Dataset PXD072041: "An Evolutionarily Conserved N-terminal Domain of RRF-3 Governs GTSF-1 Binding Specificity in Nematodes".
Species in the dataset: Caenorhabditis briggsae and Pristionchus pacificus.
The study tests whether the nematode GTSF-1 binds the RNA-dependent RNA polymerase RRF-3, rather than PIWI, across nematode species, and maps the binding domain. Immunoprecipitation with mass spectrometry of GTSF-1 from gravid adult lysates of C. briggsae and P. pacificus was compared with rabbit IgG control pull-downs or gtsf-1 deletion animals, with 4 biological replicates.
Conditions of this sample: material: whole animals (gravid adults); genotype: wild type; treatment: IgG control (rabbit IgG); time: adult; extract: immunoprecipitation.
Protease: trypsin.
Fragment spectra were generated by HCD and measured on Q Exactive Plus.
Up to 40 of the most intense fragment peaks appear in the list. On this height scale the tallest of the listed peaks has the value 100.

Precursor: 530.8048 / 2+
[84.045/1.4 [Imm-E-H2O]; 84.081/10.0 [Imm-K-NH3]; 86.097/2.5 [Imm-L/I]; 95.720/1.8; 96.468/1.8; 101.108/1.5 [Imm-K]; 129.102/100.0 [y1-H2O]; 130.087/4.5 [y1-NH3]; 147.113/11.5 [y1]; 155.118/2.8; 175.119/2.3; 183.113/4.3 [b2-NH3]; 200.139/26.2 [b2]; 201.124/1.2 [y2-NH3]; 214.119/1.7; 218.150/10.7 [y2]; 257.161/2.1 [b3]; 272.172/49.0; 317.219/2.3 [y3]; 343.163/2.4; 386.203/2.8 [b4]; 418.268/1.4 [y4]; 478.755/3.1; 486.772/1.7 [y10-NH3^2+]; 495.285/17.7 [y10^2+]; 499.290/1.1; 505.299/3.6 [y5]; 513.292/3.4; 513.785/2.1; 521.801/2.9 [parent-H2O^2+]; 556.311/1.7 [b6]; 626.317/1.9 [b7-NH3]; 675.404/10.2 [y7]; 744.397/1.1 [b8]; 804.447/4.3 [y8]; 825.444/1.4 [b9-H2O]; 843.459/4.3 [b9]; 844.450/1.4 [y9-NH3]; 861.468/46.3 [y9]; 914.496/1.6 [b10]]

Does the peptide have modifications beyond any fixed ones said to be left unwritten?
None to report.

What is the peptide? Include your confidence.
1. AKGEGISTVAK, 99%